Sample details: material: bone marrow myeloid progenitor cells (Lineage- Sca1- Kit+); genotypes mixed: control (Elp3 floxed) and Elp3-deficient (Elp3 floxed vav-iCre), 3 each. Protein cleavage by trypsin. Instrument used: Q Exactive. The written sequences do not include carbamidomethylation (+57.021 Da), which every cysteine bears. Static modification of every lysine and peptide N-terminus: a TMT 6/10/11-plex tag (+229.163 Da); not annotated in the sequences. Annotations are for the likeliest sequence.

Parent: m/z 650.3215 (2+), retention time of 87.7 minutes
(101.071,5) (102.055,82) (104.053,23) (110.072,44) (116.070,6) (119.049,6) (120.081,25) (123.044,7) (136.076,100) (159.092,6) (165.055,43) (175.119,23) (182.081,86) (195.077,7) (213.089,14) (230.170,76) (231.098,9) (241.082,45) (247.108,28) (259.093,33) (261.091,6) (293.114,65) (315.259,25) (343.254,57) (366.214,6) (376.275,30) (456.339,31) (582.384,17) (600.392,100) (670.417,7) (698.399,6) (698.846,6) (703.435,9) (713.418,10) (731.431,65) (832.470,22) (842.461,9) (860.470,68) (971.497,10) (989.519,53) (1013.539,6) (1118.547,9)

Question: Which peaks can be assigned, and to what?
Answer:
* 182.081 = y1
* 343.254 = b1
* 456.339 = b2
* 731.431 = b4
* 860.470 = b5
* 989.519 = b6
* 1118.547 = b7
* 293.114 = y2-18
* 713.418 = b4-18
* 842.461 = b5-18
* 971.497 = b6-18
* 315.259 = a1
* 703.435 = a4
* 231.098 = int EE-28
* 241.082 = int EE-18
* 259.093 = int EE
* 101.071 = imm Q
* 102.055 = imm E
* 104.053 = imm M
* 136.076 = imm Y
* 230.170 = cleaved tag

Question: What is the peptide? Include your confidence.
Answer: ILQM(+15.99)EEEY
ID confidence: firm, 99%
Alternative assignments: none close

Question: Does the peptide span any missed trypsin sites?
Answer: No missed cleavages.

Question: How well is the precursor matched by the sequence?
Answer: The calculated value is m/z 650.3206, and the resulting error is +1.3 ppm.

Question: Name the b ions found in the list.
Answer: b1, b2, b4, b5, b6 and b7.